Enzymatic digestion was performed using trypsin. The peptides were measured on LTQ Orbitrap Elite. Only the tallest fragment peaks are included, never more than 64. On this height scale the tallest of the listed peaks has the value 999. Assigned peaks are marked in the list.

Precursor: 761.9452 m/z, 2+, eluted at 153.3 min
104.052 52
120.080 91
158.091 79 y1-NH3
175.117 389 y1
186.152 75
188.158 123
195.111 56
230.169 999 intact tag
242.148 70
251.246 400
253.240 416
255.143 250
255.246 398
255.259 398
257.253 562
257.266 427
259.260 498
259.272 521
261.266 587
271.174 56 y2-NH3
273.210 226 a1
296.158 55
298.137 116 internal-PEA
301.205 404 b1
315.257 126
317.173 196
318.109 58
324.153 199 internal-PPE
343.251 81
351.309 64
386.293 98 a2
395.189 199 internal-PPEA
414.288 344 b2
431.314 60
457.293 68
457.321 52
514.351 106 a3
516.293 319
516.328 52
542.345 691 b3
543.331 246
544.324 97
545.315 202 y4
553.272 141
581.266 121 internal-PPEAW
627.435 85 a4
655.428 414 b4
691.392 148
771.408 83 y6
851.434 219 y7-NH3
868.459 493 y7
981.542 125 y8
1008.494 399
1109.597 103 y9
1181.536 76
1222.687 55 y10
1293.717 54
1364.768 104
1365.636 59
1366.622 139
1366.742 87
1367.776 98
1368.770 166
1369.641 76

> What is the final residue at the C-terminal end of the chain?
It is arginine (R).

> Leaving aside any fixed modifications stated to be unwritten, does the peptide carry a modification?
Yes, as follows: a TMT 6/10/11-plex tag on the N-terminus.

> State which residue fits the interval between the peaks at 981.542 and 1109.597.
The match is glutamine (Q): gap 128.055, residue mass 128.059.

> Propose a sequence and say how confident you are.
[TMT6plex]-ALQLPPEAWLR, firm, 99%
Looks chimeric with: [TMT6plex]-LNSFAMDMIPR, charge 2, m/z 762.39; its peaks: b2 457.293, y4 516.293, b3 544.324, b4 691.392, b7 1008.494, y10 1181.536